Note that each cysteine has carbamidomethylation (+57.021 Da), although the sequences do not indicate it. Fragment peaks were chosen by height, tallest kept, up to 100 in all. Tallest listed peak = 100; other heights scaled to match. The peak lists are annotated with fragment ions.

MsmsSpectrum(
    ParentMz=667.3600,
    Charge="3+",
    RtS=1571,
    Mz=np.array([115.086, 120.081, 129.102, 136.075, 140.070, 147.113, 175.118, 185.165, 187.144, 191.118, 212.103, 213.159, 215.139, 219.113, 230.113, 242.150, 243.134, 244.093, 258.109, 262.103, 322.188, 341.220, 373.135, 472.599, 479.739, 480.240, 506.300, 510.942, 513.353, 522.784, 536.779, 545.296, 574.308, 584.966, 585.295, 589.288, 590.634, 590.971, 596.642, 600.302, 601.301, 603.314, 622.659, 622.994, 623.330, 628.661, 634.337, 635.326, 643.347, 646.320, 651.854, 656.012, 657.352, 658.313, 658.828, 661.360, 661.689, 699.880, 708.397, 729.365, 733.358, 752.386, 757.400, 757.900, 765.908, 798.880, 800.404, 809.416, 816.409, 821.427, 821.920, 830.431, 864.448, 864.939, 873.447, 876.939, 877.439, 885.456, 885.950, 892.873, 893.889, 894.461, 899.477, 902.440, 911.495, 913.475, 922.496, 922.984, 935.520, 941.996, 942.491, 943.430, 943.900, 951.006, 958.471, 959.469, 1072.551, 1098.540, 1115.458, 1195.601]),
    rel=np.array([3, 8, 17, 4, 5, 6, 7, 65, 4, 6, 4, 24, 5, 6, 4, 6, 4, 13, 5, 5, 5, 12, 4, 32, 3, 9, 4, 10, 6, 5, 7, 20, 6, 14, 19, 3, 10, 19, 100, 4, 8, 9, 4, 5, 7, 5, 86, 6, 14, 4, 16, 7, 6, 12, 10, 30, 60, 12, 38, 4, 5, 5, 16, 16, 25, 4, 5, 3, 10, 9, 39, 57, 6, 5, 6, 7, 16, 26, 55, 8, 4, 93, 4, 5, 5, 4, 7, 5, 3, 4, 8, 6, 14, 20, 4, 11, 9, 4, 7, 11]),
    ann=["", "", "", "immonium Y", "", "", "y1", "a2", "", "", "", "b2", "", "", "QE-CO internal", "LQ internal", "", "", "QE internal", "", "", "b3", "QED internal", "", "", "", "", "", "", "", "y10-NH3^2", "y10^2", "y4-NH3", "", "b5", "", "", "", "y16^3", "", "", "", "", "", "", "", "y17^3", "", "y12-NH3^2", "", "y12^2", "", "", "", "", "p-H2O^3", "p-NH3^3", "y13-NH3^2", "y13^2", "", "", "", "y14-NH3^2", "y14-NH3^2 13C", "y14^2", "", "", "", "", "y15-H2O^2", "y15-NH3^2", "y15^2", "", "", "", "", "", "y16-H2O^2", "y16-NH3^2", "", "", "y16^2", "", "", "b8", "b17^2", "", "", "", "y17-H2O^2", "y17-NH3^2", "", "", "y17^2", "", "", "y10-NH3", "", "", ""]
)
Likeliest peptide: VLQEDLGRPVGSSAPRYR [0.90]
PTMs: none | Elemental formula: C86H142N28O27 | Explained intensity: 67% | Bonds covered: 8 of 17

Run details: Sample details: run type: standard. Dissociation method: HCD. The peptides are synthetic standards.